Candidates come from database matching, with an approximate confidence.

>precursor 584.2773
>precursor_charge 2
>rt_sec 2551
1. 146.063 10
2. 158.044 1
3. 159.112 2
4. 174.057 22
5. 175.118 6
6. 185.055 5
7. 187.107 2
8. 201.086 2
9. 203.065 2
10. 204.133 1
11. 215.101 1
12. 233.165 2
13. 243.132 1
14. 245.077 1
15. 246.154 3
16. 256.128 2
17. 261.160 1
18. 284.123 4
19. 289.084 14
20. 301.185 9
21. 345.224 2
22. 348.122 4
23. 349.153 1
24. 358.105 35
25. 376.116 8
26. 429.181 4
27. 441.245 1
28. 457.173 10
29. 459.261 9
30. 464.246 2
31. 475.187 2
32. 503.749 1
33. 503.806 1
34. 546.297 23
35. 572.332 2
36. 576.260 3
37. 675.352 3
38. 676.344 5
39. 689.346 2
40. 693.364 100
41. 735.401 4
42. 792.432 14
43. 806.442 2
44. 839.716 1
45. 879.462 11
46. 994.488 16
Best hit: [Acetyl]-MDSVFSNVAR
P(correct): 99%
Modified residues: acetylation on the N-terminus
Monoisotopic mass: 1166.5390 Da
Precursor mass error: +0.9 ppm
Share of listed intensity explained: 86%
Bonds covered: 9 of 9
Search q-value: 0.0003
Precursor neutral mass: 1166.540 Da
Assigned peaks: [(175.118, "y1+"), (246.154, "y2+"), (345.224, "y3+"), (459.261, "y4+"), (546.297, "y5+"), (693.364, "y6+"), (792.432, "y7+"), (879.462, "y8+"), (994.488, "y9+"), (174.057, "b1+"), (289.084, "b2+"), (376.116, "b3+"), (475.187, "b4+"), (675.352, "y6-H2O+"), (676.344, "y6-NH3+"), (358.105, "b3-H2O+"), (457.173, "b4-H2O+"), (146.063, "a1+"), (348.122, "a3+"), (159.112, "SV-CO internal"), (185.055, "DS-H2O internal"), (187.107, "SV internal"), (203.065, "DS internal")]

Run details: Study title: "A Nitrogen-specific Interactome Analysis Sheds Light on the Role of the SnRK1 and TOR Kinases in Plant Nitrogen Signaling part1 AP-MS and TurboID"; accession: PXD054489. The sample comes from Arabidopsis thaliana. Recorded for this sample: strain: PSB-D cell culture; material: cell suspension culture cells. Protease used: trypsin. Data acquired on Q Exactive.